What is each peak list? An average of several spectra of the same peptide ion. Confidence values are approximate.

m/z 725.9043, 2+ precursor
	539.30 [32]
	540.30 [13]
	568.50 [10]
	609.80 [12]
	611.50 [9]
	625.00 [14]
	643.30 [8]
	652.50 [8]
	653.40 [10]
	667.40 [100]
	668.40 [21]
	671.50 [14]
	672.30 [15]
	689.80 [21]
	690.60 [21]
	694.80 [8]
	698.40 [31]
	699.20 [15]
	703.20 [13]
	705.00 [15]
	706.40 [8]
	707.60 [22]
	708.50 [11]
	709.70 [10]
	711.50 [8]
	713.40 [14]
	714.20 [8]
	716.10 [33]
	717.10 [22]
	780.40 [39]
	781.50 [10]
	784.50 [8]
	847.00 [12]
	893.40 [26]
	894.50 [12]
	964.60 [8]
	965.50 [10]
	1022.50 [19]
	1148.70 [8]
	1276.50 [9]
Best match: SDILELLGAHVQR
P(correct): 0.99
Modifications: none
Molecular formula: C63H107N19O20
Calculated mass: 1449.7940 Da
Intensity explained: 48%
From protein: Cysteine synthase 2 (cys12, P87131)
Assignments:
539.30,y4
568.50,y10^2+
625.00,y11^2+
643.30,a6
653.40,b6-18
667.40,y6
668.40,y6 isotope
671.50,b6
780.40,y7
781.50,y7 isotope
784.50,b7
893.40,y8
1022.50,y9
1148.70,b11
1276.50,b12

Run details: The sample material stems from Schizosaccharomyces pombe. Fragmentation technique: CID. Fragments were measured at unit resolution, so match them within 0.5 m/z.